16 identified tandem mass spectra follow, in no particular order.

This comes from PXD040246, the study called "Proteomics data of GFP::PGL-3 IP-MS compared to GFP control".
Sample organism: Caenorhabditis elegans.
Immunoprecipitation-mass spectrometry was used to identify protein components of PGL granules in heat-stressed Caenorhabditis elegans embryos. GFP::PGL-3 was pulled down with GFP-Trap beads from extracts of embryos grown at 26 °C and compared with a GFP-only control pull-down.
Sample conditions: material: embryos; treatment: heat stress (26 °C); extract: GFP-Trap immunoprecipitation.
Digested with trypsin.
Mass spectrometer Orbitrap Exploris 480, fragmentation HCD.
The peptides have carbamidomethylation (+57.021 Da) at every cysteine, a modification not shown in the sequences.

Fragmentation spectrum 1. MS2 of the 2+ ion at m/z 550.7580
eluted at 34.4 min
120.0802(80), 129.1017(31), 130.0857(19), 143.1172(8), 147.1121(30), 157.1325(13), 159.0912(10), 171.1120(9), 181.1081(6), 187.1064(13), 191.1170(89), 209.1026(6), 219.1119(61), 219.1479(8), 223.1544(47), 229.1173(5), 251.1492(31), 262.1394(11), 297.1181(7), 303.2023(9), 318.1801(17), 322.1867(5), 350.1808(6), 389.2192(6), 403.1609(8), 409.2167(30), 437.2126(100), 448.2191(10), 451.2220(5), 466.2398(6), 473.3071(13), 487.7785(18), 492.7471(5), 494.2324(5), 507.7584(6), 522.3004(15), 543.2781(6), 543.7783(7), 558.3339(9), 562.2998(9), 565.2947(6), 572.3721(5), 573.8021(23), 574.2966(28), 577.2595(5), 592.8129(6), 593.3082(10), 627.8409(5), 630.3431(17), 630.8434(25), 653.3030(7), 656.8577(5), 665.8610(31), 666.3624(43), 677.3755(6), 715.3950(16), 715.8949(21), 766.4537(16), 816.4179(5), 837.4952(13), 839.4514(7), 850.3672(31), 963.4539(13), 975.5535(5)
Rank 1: HISWEWDK
Confidence: 90%
Annotation:
y1-H2O 129.1017
y1-NH3 130.0857
y1 147.1121
immonium W 159.0912
a2 223.1544
b2 251.1492
y2 262.1394
y3 448.2191
y4 577.2595
b5 653.3030
y6 850.3672
y7 963.4539

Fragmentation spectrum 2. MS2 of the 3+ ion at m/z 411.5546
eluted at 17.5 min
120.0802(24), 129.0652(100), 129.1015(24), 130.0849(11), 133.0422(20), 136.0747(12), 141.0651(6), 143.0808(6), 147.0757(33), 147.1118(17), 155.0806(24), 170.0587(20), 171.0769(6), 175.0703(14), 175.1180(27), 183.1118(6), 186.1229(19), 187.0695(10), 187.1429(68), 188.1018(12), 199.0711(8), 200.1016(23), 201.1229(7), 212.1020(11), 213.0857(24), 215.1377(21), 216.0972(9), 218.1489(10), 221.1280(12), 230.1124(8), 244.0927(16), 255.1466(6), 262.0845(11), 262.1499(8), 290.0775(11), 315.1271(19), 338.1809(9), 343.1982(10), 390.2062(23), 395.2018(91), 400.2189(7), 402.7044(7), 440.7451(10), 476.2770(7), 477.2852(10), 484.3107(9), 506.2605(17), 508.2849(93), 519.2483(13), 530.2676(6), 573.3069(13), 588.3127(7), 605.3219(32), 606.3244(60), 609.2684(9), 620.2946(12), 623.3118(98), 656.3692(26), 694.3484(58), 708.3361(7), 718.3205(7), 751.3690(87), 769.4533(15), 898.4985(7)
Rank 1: KLELETEQSR
Confidence: 90%
Annotation:
y1 175.1180
y2 262.1499
y3 390.2062
b4 484.3107
y4 519.2483
y5 620.2946

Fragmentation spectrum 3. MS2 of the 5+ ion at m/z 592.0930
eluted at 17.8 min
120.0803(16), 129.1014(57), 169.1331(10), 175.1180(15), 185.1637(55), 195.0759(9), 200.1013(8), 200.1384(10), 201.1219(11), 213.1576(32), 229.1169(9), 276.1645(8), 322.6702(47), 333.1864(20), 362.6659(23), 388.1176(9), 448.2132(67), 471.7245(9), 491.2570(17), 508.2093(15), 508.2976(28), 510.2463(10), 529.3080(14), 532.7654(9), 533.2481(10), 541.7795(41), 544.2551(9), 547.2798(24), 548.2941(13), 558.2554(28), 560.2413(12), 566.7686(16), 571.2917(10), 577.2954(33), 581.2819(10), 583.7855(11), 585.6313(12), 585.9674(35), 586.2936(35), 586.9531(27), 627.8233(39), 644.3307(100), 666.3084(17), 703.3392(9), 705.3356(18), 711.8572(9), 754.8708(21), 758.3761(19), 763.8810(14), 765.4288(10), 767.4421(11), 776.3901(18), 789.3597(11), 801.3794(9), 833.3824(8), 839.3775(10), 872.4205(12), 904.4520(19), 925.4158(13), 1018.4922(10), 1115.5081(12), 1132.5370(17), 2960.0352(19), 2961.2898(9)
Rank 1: IVVEM(ox)ENENKEVSGQTATSEEKPVHR
Confidence: 90%
Annotation:
y1 175.1180
a2 185.1637
b2 213.1576
y8 2+ 491.2570
y4 508.2976
y9-H2O 2+ 532.7654
y9 2+ 541.7795
y10 2+ 577.2954
y16 3+ 585.6313
y11 2+ 627.8233
b11 2+ 666.3084
y13-NH3 2+ 711.8572
y14-H2O 2+ 754.8708
y14 2+ 763.8810
y6 765.4288
y22 3+ 839.3775

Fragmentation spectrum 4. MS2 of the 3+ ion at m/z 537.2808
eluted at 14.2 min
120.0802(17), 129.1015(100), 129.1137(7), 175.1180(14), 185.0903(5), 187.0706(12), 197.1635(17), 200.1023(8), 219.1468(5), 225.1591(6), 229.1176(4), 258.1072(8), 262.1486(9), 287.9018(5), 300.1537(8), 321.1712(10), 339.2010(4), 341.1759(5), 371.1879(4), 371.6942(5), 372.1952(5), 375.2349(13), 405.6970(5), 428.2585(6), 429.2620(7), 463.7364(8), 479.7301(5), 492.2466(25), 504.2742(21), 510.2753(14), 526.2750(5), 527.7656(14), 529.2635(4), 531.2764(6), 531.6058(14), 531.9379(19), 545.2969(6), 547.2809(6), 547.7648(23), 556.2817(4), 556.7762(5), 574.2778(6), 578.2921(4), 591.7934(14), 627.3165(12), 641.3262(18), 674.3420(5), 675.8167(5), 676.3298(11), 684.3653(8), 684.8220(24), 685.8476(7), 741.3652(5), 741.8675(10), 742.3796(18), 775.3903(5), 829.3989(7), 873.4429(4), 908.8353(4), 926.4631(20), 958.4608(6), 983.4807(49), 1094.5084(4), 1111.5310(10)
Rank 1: KIDAAQGPSTHEISR
Confidence: 99%
Annotation:
immonium R 129.1137
y1 175.1180
internal PS 185.0903
internal DA 187.0706
internal AQ 200.1023
b2-NH3 225.1591
internal ID 229.1176
internal DAA 258.1072
y2 262.1486
internal IDA 300.1537
y5 2+ 321.1712
b3-H2O 339.2010
internal IDAA 371.1879
y6 2+ 371.6942
y3 375.2349
y8 2+ 463.7364
y9 2+ 492.2466
y4 504.2742
p-H2O 3+ 531.2764
p-NH3 3+ 531.6058
p-NH3 3+ M+1 531.9379
y10-NH3 2+ 547.7648
y10 2+ 556.2817
y11 2+ 591.7934
y12 2+ 627.3165
y5 641.3262
y13-H2O 2+ 675.8167
b7 684.3653
y13 2+ 684.8220
y14 2+ 741.3652
y6 742.3796
y7 829.3989
y8 926.4631
y9 983.4807
y10-NH3 1094.5084
y10 1111.5310

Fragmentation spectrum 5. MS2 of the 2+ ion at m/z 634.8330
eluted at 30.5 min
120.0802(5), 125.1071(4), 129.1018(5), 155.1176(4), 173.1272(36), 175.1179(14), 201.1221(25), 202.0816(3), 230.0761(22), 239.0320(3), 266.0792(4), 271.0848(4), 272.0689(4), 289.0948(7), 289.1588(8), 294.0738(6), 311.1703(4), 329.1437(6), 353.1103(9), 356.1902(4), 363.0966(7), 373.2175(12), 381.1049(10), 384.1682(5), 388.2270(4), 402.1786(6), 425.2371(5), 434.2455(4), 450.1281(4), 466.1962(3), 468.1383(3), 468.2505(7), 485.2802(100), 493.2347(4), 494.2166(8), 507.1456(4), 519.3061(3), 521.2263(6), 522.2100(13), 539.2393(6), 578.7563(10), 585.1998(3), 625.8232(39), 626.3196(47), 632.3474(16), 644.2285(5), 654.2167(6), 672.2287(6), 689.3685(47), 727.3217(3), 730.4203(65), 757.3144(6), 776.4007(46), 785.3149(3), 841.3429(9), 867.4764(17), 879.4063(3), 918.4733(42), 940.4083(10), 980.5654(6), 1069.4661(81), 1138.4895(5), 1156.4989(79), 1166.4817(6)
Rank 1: QCIHPFIPTR
Confidence: 99%
Annotation:
immonium F 120.0802
y1 175.1179
b2-H2O 271.0848
b2-NH3 272.0689
b2 289.0948
y3-NH3 356.1902
y3 373.2175
b3-H2O 384.1682
b3 402.1786
y7-H2O 2+ 425.2371
y7 2+ 434.2455
b4-H2O 521.2263
b4-NH3 522.2100
b4 539.2393
p-H2O 2+ 625.8232
p-NH3 2+ 626.3196
y6 730.4203
y7 867.4764
b7-NH3 879.4063
y8 980.5654

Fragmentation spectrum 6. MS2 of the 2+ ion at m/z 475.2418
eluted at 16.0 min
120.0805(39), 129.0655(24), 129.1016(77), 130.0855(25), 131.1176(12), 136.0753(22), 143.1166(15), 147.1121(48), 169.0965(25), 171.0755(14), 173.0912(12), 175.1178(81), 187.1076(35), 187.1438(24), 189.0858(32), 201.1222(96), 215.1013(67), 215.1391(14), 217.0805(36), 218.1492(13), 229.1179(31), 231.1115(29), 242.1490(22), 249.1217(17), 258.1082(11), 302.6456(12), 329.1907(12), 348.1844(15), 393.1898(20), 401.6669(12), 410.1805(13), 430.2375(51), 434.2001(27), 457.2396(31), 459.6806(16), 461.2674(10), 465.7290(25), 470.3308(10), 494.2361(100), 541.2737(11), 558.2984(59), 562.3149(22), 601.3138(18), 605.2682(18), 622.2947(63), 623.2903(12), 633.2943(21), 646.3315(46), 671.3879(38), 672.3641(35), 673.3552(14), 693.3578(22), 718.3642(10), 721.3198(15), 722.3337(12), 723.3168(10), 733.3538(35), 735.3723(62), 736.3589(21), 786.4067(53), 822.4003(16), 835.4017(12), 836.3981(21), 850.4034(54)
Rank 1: VDLQTAM(ox)R
Confidence: 99%
Annotation:
y1 175.1178
a2 187.1076
b2 215.1013
y5-H2O 2+ 302.6456
y3-CH4SO 329.1907
y3 393.1898
y4-CH4SO 430.2375
y4 494.2361
y5-CH4SO 558.2984
y5-NH3 605.2682
y5 622.2947
y6 735.3723
y7-CH4SO 786.4067
y7 850.4034

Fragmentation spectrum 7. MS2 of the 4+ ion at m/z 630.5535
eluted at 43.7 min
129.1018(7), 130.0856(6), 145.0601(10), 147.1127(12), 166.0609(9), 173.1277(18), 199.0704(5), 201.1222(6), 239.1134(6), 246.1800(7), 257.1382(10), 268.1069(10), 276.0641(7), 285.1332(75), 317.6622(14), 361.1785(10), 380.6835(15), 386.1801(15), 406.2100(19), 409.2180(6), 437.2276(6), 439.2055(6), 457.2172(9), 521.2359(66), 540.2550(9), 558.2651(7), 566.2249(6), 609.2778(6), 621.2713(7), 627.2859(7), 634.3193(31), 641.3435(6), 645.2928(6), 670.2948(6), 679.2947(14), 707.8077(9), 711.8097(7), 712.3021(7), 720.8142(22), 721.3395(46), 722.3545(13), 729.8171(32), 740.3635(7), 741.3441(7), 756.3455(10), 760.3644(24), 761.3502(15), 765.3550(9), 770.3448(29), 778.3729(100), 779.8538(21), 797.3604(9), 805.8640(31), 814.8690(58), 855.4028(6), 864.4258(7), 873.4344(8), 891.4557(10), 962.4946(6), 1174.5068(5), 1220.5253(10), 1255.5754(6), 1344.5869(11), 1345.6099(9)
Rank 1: FHTATSEDSMLHTVAIGSLDCVK
Confidence: 99%
Annotation:
y1-H2O 129.1018
y1-NH3 130.0856
internal GS 145.0601
y1 147.1127
internal TV-CO 173.1277
internal TV 201.1222
internal HT 239.1134
y2 246.1800
a2 257.1382
internal DC 276.0641
b2 285.1332
y5 2+ 317.6622
y6 2+ 361.1785
y7-H2O 2+ 380.6835
b3 386.1801
y3 406.2100
internal HTVA 409.2180
y8-H2O 2+ 437.2276
b4-H2O 439.2055
b4 457.2172
y4 521.2359
b5-H2O 540.2550
b5 558.2651
b6-H2O 627.2859
y5 634.3193
b6 645.2928
b12 2+ 679.2947
b13-H2O 2+ 720.8142
b13 2+ 729.8171
y7-H2O 760.3644
y7-NH3 761.3502
b14-H2O 2+ 770.3448
y7 778.3729
b15-H2O 2+ 805.8640
b15 2+ 814.8690
y16-H2O 2+ 864.4258
y16 2+ 873.4344
y8 891.4557
y9 962.4946
b11 1220.5253

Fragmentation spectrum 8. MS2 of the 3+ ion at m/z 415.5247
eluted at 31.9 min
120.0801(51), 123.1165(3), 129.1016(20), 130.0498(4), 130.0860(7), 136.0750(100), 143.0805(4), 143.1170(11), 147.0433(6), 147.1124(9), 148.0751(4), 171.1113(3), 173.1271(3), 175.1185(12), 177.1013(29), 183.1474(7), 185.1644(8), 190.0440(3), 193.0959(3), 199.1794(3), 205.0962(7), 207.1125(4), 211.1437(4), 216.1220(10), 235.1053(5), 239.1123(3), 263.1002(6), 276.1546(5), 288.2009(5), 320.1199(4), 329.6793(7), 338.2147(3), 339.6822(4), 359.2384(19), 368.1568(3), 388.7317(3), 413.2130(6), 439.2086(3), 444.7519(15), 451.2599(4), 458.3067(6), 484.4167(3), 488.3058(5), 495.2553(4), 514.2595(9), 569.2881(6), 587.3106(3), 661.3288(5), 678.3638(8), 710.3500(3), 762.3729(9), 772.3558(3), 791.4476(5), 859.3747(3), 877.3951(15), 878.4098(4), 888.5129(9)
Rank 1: YGFDTFTHEK
Confidence: 99%
Annotation:
immonium F 120.0801
y1-H2O 129.1016
y1-NH3 130.0860
immonium Y 136.0750
y1 147.1124
internal GF-CO 177.1013
a2 193.0959
internal GF 205.0962
y3 2+ 207.1125
internal FD-CO 235.1053
internal TH 239.1123
internal FD 263.1002
y2 276.1546
b3 368.1568
y3 413.2130
y7 2+ 439.2086
y4 514.2595
y5 661.3288
y6 762.3729
y7 877.3951

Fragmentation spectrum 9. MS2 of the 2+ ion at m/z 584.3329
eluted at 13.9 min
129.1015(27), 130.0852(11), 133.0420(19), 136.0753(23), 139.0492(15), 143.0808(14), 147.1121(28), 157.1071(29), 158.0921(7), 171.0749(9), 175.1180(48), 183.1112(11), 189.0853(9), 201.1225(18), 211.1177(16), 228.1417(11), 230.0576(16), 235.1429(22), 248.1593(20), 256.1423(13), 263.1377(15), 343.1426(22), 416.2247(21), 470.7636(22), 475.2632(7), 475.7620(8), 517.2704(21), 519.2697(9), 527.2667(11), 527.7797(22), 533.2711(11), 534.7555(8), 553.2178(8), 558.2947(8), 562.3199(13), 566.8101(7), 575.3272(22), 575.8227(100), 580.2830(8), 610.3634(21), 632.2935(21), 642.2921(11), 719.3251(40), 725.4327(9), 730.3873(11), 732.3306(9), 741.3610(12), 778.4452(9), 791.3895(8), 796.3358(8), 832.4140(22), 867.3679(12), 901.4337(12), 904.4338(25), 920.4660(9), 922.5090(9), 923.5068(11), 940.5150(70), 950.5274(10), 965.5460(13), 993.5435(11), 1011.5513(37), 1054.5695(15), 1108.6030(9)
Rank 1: RAPITAPAGSAR
Confidence: 99%
Annotation:
y1-H2O 157.1071
y1-NH3 158.0921
y1 175.1180
b2-NH3 211.1177
b2 228.1417
y10 2+ 470.7636
y6 558.2947
p-H2O 2+ 575.3272
p-NH3 2+ 575.8227
b6 610.3634
y8 730.3873
b8 778.4452
b10 922.5090
y10 940.5150
a11 965.5460
b11 993.5435
y11 1011.5513

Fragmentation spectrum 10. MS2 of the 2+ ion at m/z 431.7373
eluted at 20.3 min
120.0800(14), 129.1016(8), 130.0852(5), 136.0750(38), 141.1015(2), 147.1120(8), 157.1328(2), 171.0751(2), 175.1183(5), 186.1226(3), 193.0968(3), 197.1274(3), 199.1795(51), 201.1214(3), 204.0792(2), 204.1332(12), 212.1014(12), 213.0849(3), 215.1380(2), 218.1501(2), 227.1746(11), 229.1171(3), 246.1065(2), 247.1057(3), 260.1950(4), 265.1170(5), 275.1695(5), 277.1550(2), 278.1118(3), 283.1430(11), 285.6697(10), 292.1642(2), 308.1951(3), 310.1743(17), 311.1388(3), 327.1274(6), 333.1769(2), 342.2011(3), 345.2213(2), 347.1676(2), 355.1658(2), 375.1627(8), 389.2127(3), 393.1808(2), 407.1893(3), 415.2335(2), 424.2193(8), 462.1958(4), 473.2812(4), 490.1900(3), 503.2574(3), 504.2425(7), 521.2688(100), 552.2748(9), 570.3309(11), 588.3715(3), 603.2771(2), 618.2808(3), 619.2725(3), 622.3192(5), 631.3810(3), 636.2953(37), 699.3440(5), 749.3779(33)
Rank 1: ILDPNYK
Confidence: 99%
Annotation:
y1-H2O 129.1016
y1-NH3 130.0852
immonium Y 136.0750
y1 147.1120
a2 199.1795
internal LD-CO 201.1214
internal PN 212.1014
internal DP 213.0849
b2 227.1746
internal LD 229.1171
internal NY 278.1118
y2-H2O 292.1642
y2 310.1743
internal DPN 327.1274
b3 342.2011
internal PNY 375.1627
y3-NH3 407.1893
y3 424.2193
internal DPNY 490.1900
y4-H2O 503.2574
y4-NH3 504.2425
y4 521.2688
y5-H2O 618.2808
y5-NH3 619.2725
y5 636.2953
y6 749.3779

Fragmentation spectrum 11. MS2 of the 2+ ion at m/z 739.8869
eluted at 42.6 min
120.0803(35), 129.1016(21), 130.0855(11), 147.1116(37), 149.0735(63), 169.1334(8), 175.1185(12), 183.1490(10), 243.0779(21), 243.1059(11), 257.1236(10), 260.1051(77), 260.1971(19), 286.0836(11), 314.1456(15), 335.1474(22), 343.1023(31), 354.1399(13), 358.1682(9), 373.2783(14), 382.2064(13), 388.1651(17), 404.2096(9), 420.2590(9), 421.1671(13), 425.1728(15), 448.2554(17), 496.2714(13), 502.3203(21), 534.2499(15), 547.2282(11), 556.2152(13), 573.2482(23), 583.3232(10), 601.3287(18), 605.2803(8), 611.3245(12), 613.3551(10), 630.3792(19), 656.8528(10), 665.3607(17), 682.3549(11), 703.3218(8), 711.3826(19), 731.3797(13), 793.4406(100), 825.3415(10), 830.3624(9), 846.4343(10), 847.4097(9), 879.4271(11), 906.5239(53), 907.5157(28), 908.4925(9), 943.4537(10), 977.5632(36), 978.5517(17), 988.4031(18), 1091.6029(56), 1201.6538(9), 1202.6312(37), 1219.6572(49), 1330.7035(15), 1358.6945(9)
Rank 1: MQQNAIYQEIIK
Confidence: 99%
Annotation:
y1-H2O 129.1016
y1-NH3 130.0855
y1 147.1116
b2-NH3 243.0779
internal QN 243.1059
internal QQ 257.1236
b2 260.1051
y2 260.1971
internal QNA 314.1456
y3 373.2783
b3 388.1651
internal YQE 421.1671
y4 502.3203
internal IYQE 534.2499
b5-NH3 556.2152
y10-H2O 2+ 601.3287
y5-NH3 613.3551
y5 630.3792
y11-H2O 2+ 665.3607
y6 793.4406
y7 906.5239
y8 977.5632
y9 1091.6029
y10-H2O 1201.6538
y10-NH3 1202.6312
y10 1219.6572
y11-NH3 1330.7035

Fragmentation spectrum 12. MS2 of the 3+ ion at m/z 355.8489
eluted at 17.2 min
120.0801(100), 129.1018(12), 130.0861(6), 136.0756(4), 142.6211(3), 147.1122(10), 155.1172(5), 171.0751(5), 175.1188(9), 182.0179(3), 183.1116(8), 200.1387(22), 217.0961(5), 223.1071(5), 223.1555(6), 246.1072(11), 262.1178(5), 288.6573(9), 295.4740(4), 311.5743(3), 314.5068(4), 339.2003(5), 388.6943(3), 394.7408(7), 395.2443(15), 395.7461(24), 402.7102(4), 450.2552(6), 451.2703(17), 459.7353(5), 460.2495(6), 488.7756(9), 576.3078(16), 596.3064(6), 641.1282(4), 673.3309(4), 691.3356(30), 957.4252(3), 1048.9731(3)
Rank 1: FNIDGDRTK
Confidence: 99%
Annotation:
immonium F 120.0801
y1-H2O 129.1018
y1-NH3 130.0861
y1 147.1122
b2 262.1178
y5 2+ 288.6573
y7 2+ 402.7102
y8 2+ 459.7353
y5 576.3078
y6 691.3356

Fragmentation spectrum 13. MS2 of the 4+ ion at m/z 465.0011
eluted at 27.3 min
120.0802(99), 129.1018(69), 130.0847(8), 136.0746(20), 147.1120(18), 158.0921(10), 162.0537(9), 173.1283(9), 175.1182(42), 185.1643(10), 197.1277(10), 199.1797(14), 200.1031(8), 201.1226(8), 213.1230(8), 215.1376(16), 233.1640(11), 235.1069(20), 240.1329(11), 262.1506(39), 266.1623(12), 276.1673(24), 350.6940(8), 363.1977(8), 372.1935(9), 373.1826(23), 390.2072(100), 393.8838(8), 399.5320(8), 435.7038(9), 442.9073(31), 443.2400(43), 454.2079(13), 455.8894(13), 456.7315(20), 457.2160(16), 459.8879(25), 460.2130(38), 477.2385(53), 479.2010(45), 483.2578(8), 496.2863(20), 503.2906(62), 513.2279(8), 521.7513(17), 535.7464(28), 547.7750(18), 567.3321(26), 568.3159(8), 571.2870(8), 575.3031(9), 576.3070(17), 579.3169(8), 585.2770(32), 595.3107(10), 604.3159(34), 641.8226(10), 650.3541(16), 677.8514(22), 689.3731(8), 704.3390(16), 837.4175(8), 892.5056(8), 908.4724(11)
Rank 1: HKAELEEKELFLQSR
Confidence: 98%
Annotation:
immonium F 120.0802
y1-NH3 158.0921
y1 175.1182
y2 262.1506
b2 266.1623
y3-H2O 372.1935
y3-NH3 373.1826
y3 390.2072
b8 2+ 483.2578
y4 503.2906
b9 2+ 547.7750
b5 579.3169
b10-H2O 2+ 595.3107
b10 2+ 604.3159
y5 650.3541
b11 2+ 677.8514
b7 837.4175

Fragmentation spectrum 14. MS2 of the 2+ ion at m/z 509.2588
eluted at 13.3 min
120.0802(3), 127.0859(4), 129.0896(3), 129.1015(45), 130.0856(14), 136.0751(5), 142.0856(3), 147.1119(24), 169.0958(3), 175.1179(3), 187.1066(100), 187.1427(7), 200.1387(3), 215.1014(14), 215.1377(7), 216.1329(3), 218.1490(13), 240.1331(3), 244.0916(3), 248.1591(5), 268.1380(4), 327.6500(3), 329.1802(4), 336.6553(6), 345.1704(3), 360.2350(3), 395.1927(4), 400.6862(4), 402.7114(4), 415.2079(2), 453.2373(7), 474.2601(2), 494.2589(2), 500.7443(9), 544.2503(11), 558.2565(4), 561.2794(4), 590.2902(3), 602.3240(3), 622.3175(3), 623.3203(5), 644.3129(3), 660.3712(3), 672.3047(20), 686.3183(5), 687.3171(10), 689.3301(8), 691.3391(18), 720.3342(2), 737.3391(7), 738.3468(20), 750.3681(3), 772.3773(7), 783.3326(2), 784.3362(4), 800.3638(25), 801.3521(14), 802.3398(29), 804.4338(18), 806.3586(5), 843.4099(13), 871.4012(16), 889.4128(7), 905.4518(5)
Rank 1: (pyro)-QRFEQQAK
Confidence: 99%
Annotation:
immonium F 120.0802
y1-H2O 129.1015
y1-NH3 130.0856
y1 147.1119
y2-H2O 200.1387
y2 218.1490
b2 268.1380
b5-H2O 2+ 327.6500
y3-NH3 329.1802
b5 2+ 336.6553
b6 2+ 400.6862
b3 415.2079
y4 474.2601
p-NH3 2+ 500.7443
b4 544.2503
a5 644.3129
b5 672.3047
y6 750.3681
b6-NH3 783.3326
b6 800.3638
a7 843.4099
b7 871.4012

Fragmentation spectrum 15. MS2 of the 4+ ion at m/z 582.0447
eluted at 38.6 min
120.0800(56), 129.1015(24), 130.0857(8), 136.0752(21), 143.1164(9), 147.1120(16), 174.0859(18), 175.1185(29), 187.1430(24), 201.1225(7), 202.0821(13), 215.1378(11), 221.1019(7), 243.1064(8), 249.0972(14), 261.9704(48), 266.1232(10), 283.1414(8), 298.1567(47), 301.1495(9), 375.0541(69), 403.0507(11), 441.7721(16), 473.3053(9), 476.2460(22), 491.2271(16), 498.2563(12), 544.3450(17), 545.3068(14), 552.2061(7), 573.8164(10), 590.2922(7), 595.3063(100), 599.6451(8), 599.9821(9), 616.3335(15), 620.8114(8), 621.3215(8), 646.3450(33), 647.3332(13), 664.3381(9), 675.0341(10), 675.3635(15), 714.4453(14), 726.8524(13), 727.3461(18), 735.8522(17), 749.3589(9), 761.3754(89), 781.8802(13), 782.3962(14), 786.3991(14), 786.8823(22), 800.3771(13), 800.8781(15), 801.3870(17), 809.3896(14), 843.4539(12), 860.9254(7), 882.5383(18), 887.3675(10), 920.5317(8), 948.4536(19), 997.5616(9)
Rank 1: QHLEVGVGSGAHSGPGFLPWHR
Confidence: 90%
Annotation:
immonium F 120.0800
y1 175.1185
internal GSG 202.0821
b2-NH3 249.0972
b2 266.1232
y4 2+ 298.1567
internal GVGS 301.1495
b4-NH3 491.2271
y3 498.2563
b5-NH3 590.2922
y4 595.3063
b6 664.3381
b16-H2O 2+ 726.8524
b16-NH3 2+ 727.3461
b16 2+ 735.8522
y15 2+ 781.8802
b17-H2O 2+ 800.3771
b17-NH3 2+ 800.8781
b17-NH3 2+ M+1 801.3870
b17 2+ 809.3896

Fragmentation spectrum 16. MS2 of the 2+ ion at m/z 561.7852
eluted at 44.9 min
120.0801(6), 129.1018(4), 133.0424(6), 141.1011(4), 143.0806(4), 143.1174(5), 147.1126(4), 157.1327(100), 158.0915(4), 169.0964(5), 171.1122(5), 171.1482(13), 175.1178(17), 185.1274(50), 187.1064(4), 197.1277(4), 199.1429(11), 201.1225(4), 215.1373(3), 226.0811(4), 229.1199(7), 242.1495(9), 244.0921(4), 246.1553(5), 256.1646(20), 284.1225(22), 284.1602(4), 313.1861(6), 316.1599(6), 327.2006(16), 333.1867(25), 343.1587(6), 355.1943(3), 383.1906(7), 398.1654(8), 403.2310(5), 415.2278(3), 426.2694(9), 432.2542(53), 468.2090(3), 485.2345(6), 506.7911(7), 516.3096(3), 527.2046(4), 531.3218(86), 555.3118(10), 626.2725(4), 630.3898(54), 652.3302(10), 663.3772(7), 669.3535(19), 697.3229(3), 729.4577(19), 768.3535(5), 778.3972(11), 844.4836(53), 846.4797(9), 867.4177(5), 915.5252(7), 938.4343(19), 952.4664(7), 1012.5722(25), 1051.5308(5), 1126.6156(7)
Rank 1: ALCDFLVER
Confidence: 99%
Annotation:
immonium F 120.0801
immonium C(cam) 133.0424
a2 157.1327
y1-NH3 158.0915
y1 175.1178
b2 185.1274
y3 403.2310
y4 516.3096
y5 663.3772
y6 778.3972
y7 938.4343